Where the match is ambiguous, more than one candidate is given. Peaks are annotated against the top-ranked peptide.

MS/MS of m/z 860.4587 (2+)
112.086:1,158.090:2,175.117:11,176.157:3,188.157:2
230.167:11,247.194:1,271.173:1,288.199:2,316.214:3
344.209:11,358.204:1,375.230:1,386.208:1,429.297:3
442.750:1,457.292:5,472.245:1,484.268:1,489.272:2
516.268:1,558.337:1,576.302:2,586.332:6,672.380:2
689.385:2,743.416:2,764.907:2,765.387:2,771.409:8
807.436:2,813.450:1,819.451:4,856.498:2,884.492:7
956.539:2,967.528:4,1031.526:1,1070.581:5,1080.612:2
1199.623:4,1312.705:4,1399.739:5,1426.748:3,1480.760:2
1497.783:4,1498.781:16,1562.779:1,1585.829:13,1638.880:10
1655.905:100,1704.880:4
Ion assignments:
175.12: y1 +R
288.20: y2 +L
375.23: y3 +S
489.27: y4 +N
576.30: y5 +S
689.39: y6 +L
344.21: b1 +[TMT6plex]-N
457.29: b2 +L
586.33: b3 +E
771.41: b5 +NA
884.49: b6 +L
1031.53: b7 +M[Oxidation]
158.09: y1-NH3
271.17: y2-NH3
358.20: y3-NH3
472.25: y4-NH3
956.54: y9-CH4SO
1070.58: y10-CH4SO
1199.62: y11-CH4SO
1312.71: y12-CH4SO
967.53: b7-CH4SO
1080.61: b8-CH4SO
316.21: a1
429.30: a2
558.34: a3
743.42: a5
856.50: a6
112.09: R-NH3 immonium
230.17: intact tag
Putative peptide: [TMT6plex]-NLENALM[Oxidation]LSNSLR
Reliability: high, 99%
Modifications: a TMT 6/10/11-plex tag on the N-terminus and oxidation on M7 | Monoisotopic mass: 1718.9188 Da | Mass error: -9.3 ppm | Explained intensity: 37% | Protein match: Aldehyde dehydrogenase domain-containing protein (NEMVEDRAFT_v1g179476, A7RLS5) | Protein positions: 458-470 | Residues whose order the peaks leave open: N4-A5

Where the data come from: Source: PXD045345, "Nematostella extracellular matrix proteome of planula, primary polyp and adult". Sample origin: Nematostella vectensis. The sample: material: decellularized mesoglea (extracellular matrix). Digestion of the proteins employed trypsin. The instrument was Q Exactive.